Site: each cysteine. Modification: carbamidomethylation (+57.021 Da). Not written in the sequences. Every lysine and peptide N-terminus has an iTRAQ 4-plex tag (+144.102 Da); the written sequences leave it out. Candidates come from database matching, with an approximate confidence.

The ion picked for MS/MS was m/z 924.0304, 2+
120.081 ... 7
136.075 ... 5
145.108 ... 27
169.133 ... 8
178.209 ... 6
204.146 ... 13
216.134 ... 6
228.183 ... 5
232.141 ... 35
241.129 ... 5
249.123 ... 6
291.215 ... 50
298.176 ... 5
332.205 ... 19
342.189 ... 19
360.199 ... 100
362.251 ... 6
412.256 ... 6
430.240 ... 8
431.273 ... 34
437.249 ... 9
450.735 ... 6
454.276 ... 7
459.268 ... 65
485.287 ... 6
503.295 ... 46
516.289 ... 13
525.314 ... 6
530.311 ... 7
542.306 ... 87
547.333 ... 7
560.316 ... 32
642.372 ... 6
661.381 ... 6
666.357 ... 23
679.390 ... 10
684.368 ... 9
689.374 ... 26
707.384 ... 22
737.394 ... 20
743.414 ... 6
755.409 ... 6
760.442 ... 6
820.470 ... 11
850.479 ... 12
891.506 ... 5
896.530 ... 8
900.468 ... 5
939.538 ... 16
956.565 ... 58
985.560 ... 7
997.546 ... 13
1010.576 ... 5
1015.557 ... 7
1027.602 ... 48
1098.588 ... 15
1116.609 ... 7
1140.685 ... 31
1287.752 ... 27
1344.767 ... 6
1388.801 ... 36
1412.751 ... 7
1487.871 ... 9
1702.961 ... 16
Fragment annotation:
- 291.215: y1
- 503.295: y3
- 760.442: y5
- 956.565: y7
- 1027.602: y8
- 1140.685: y9
- 1287.752: y10
- 1388.801: y11
- 1487.871: y12
- 232.141: b1
- 360.199: b2
- 459.268: b3
- 560.316: b4
- 707.384: b5
- 820.470: b6
- 891.506: b7
- 1344.767: b11
- 485.287: y3-H2O
- 642.372: y4-NH3
- 743.414: y5-NH3
- 939.538: y7-NH3
- 1010.576: y8-NH3
- 342.189: b2-H2O
- 542.306: b4-H2O
- 689.374: b5-H2O
- 204.146: a1
- 332.205: a2
- 431.273: a3
- 679.390: a5
- 249.123: internal TF
- 298.176: internal PVT
- 454.276: internal PVTR
- 666.357: internal PVTRPD
- 120.081: imm. F
- 145.108: cleaved tag
Best candidate: SQVTFLAPVTRPDK
Estimated confidence: 0.99
Modified residues: only the fixed ones | Matched intensity: 79% | Bonds covered: 10 of 13 | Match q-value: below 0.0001 | Source protein: Oxaloacetate tautomerase Fahd2a, mitochondrial (Fahd2a, Q3TC72) | Protein positions: 94-107 | Residues the ladder does not order: P8-V9, T10-R11, P12-D13

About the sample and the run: Organism: Mus musculus. Sample conditions: material: sperm; itraq mix: Cmtm4 knockout and wild type. The proteins underwent trypsin digestion. The experiment used Q Exactive as its mass spectrometer.